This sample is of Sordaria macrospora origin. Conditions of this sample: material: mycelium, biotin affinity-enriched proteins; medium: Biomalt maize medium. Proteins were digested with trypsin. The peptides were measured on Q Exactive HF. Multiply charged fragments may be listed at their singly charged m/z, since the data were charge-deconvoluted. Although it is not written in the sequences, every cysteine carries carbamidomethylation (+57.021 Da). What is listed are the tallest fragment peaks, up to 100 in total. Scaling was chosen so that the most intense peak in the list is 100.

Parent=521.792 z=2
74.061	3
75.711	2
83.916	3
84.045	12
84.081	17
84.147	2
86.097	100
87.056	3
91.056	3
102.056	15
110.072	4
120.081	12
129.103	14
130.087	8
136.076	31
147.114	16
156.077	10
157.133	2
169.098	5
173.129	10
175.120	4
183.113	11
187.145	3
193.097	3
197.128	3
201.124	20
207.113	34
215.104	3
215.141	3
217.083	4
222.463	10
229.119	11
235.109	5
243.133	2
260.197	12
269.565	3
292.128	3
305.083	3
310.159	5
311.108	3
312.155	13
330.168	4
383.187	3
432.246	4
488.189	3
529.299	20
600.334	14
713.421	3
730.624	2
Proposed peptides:
1. LSEIAPAVDK [99%]
Elemental formula: C46H79N11O16
Theoretical neutral mass: 1041.5706 Da
Intensity explained: 62%
Bond coverage: 6 of 9
Organism: Sordaria macrospora
Order taken from the database: L1-S2, A7-D9
Peak annotations: 84.05 Imm-E-H2O; 84.08 Imm-K-NH3; 86.10 Imm-L/I; 102.06 Imm-E; 129.10 y1-H2O; 130.09 y1-NH3; 147.11 y1; 169.10 internal AP; 173.13 a2; 183.11 b2-H2O; 201.12 b2; 215.10 internal VD; 215.14 internal EI-CO; 217.08 internal SE; 243.13 internal EI; 312.16 b3-H2O; 330.17 b3; 432.25 y4; 529.30 y5; 600.33 y6; 713.42 y7